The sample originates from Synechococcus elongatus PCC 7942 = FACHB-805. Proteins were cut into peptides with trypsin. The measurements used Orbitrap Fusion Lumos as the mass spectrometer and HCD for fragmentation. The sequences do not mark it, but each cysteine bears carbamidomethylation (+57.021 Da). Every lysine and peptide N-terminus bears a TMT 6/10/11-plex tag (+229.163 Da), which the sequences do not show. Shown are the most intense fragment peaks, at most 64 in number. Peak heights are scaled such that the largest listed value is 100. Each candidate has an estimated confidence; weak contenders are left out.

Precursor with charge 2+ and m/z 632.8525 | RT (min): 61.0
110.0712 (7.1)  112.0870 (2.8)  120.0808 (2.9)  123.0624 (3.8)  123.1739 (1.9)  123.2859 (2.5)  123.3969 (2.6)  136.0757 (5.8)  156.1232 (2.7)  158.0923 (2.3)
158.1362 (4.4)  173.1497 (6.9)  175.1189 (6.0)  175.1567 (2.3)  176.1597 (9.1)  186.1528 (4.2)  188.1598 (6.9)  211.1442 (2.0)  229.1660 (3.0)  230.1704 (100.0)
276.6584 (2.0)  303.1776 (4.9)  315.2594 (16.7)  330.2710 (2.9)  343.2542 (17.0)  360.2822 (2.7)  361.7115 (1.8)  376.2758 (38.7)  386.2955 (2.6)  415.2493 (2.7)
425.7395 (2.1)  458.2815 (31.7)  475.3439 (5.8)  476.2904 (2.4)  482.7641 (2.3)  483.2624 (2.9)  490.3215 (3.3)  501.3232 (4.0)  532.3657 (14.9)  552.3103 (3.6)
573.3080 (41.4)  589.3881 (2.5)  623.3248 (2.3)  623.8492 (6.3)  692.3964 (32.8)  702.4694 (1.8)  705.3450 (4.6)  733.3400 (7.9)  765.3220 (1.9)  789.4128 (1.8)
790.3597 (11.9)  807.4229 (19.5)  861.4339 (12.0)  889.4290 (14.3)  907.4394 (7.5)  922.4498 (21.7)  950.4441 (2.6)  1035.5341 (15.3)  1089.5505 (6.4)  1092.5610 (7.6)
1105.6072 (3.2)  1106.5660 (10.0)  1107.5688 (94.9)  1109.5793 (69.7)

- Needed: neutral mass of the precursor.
  Computed: 1263.690 Da. Method: (m/z − 1.00728) × 2.

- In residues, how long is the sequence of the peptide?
  It has 7 residues.

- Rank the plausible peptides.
  LDDCGVK, very high, 99%

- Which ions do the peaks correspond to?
  376.2758: y1; 475.3439: y2; 532.3657: y3; 692.3964: y4; 807.4229: y5; 922.4498: y6; 343.2542: b1; 458.2815: b2; 573.3080: b3; 733.3400: b4; 790.3597: b5; 889.4290: b6; 789.4128: y5-18; 315.2594: a1; 705.3450: a4; 861.4339: a6; 623.8492: precursor-18(2+); 230.1704: tag ion